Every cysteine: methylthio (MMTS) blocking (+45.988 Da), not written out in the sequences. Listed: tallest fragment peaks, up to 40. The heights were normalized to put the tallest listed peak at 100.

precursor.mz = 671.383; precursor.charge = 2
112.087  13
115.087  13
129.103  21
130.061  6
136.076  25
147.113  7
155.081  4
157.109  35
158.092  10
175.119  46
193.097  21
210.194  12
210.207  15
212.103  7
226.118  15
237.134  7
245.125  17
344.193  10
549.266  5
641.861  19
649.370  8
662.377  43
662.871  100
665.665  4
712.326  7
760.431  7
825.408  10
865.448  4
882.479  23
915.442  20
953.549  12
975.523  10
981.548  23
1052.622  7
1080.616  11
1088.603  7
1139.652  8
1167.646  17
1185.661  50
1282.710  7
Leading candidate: RPLSQATGAVVSR
Posterior probability: 99%
Mods: none | Chemical formula: C56H100N20O18 | Monoisotopic mass: 1340.7524 Da | Explained intensity: 67% | Cleavages seen: 8 of 12 | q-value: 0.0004 | Source protein: SH2 domain-containing protein 3A (SH2D3A, Q9BRG2) | Location: 100-112 | Stretches of unproven order: S4-Q5, A6-A9
Marked peaks: imm. R-NH3 112.087 | y1-H2O 157.109 | y1-NH3 158.092 | y1 175.119 | b2-NH3 237.134 | y2-NH3 245.125 | y3-NH3 344.193 | parent-H2O++ 662.377 | parent-NH3++ 662.871 | y8 760.431 | b9-NH3 865.448 | b9 882.479 | a10 953.549 | y10 975.523 | b10 981.548 | a11 1052.622 | b11 1080.616 | y11 1088.603 | a12 1139.652 | b12 1167.646 | y12 1185.661

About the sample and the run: Organisms in this study: Caenorhabditis elegans and Homo sapiens. Experimental condition: strain: HEK293; material: cells; extract: anti-HA immunoprecipitate; method: Q Exactive HF, HCD. The enzyme used for digestion was trypsin. The experiment used HCD for fragmentation.